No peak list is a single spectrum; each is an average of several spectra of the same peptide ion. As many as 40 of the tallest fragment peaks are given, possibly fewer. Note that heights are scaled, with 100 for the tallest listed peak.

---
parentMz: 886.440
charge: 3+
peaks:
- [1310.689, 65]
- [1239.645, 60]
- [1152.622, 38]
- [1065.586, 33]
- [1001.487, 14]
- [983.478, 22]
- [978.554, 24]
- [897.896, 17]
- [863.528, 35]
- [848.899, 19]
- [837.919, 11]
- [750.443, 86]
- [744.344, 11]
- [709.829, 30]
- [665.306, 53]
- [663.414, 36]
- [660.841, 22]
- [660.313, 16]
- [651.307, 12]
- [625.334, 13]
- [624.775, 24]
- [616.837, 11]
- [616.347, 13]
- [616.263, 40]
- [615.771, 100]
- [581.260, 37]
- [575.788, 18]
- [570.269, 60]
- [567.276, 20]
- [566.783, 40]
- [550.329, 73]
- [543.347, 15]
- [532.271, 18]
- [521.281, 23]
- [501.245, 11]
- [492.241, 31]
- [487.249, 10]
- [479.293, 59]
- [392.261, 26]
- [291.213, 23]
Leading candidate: [+144.1021]-K[+144.1021]GSSS[+79.9663]SVC[+57.0215]SVASSSDISLASTK[+144.1021] (outside chance, 35%); alternatively [+144.1021]-K[+144.1021]GS[+79.9663]SSSVC[+57.0215]SVASSSDISLASTK[+144.1021] (outside chance, 35%); alternatively [+144.1021]-K[+144.1021]GSS[+79.9663]SSVC[+57.0215]SVASSSDISLASTK[+144.1021] (outside chance, 25%); alternatively [+144.1021]-K[+144.1021]GSSSS[+79.9663]VC[+57.0215]SVASSSDISLASTK[+144.1021] (outside chance, 5%)
Fragment ions (top candidate): 291.213 y1, 392.261 y2, 479.293 y3, 492.241 b7-H2O++, 501.245 b7++, 532.271 b8-H3PO4++, 543.347 b3-H2O, 550.329 y4, 575.788 b9-H3PO4++, 581.260 b8++, 615.771 b9-H2O++, 616.263 b9-NH3++, 624.775 b9++, 660.841 b11-H3PO4++, 663.414 y5, 665.306 b10-H2O++, 709.829 b11++, 744.344 b12-H2O++, 750.443 y6, 848.899 b15-H3PO4++, 863.528 y7, 897.896 b15++, 978.554 y8, 983.478 b7-H2O, 1001.487 b7, 1065.586 y9, 1152.622 y10, 1239.645 y11, 1310.689 y12

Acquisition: Taxon: Mus musculus. Fragmentation: HCD.